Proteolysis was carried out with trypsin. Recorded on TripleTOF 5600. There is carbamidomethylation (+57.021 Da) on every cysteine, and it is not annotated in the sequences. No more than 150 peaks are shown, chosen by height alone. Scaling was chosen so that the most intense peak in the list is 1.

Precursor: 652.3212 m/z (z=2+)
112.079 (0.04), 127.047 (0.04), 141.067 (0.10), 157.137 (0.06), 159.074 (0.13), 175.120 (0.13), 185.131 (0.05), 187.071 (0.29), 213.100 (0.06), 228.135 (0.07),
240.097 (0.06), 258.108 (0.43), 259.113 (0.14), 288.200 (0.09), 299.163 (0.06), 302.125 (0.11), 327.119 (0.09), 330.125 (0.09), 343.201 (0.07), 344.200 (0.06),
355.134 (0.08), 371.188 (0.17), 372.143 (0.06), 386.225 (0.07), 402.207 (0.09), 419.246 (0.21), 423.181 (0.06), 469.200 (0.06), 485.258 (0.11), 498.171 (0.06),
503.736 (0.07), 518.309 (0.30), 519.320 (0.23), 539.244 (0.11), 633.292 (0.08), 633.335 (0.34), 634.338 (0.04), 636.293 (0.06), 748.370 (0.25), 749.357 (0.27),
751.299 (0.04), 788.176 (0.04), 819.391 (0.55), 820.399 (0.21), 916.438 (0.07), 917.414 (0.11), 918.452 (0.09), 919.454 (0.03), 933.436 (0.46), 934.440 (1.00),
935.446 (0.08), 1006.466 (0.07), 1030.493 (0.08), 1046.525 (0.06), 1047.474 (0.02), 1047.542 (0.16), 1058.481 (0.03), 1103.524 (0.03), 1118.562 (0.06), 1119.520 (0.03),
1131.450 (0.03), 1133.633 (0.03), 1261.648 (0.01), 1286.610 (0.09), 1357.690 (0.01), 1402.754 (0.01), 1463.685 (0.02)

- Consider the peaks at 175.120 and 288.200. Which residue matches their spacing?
  Between the peaks lies a gap of 113.080, matching leucine or isoleucine (L/I), for which the residue mass is 113.084.

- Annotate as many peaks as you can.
  y(1) +R (175.120); y(2) +I (288.200); y(3) +M (419.246); y(4) +V (518.309); y(5) +D (633.335); y(6) +D (748.370); y(7) +A (819.391); y(8) +N (933.436); y(9) +L (1046.525); b(2) +GE (187.071); b(3) +A (258.108); b(4) +L (371.188); b(3)-18 (240.097); b(6)-17 (539.244); a(2) (159.074); internal LN (228.135); internal VMI (344.200); b(3) iso1 (259.113); y(5) iso1 (634.338); y(7) iso1 (820.399)

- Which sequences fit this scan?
  GEALNADDVMIR
ID confidence: 99%

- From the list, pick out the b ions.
  b2, b3 and b4.

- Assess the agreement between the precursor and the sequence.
  The theoretical m/z is 652.3192, which gives an error of +3.1 ppm.